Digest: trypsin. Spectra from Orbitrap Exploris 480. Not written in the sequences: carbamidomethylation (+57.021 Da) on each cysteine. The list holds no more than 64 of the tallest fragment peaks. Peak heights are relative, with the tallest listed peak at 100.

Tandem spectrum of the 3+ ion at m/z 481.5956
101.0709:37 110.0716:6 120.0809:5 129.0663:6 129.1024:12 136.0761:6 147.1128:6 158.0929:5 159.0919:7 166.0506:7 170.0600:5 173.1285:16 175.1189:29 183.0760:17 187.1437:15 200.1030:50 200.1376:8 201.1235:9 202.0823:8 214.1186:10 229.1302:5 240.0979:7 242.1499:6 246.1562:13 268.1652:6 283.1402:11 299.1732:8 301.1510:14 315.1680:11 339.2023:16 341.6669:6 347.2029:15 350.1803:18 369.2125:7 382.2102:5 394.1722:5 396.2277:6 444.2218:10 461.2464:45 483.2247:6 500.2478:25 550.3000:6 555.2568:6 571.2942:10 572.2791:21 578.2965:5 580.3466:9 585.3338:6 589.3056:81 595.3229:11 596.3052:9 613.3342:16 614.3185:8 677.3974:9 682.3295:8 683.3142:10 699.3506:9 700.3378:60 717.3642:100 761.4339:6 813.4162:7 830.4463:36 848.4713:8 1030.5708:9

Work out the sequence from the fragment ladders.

Precursor: m/z 481.5956; charge: 3+; neutral mass: 1441.765 Da.

With water plus a proton (19.018) as the starting point, the y ladder from the C-terminus reads:
y1 175.1189: +156.1011 = R
y2 246.1562: +71.0373 = A
y3 347.2029: +101.0467 = T
y4 461.2464: +114.0435 = N
y5 589.3056: +128.0592 = Q
y6 717.3642: +128.0586 = Q
y7 830.4463: +113.0821 = L/I
y9 1030.5708: +200.1245 = a gap that could be L/I + S, or T + V
What is left from the last y ion to MH+: 412.20 = a stretch of undetermined residues

Here is the b series, read from the N-terminus and starting from a proton (1.007):
b2 200.1030: +199.0957 = a gap that could be A + Q
b3 299.1732: +99.0702 = V
b5 500.2478: +201.0746 = a gap that could be N + S
b6 613.3342: +113.0864 = L/I

Joining the ladders at b 299.1732 and y 1030.5708: 114.04 = N
Joining the ladders at b 500.2478 and y 1030.5708: 87.04 = S

So far the sequence reads (199.0957 Da)VNSLLQQNTAR, with masses in place of the unread parts. L stands for leucine or isoleucine, which have the same mass.

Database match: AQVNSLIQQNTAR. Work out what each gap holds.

The gap of 199.0957 is AQ, calculated 199.096.
The peptide's calculated mass is 1441.764 Da.

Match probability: 99%
Peak assignments: Imm-Q at 101.0709, y1-NH3+ at 158.0929, int. SL-CO at 173.1285, y1+ at 175.1189, b2-NH3+ at 183.0760, b2+ at 200.1030, int. SL at 201.1235, int. NS at 202.0823, int. VN at 214.1186, y2-NH3+ at 229.1302, int. IQ at 242.1499, y2+ at 246.1562, int. VNS-H2O at 283.1402, b3+ at 299.1732, int. VNS at 301.1510, int. NSL at 315.1680, y3+ at 347.2029, y6-H2O++ at 350.1803, y10+++ at 382.2102, y4-NH3+ at 444.2218, y4+ at 461.2464, b5-NH3+ at 483.2247, b5+ at 500.2478, y5-H2O+ at 571.2942, y5-NH3+ at 572.2791, a6+ at 585.3338, y5+ at 589.3056, b6-H2O+ at 595.3229, b6-NH3+ at 596.3052, b6+ at 613.3342, y6-H2O+ at 699.3506, y6-NH3+ at 700.3378, y6+ at 717.3642, y7-NH3+ at 813.4162, y7+ at 830.4463, y9+ at 1030.5708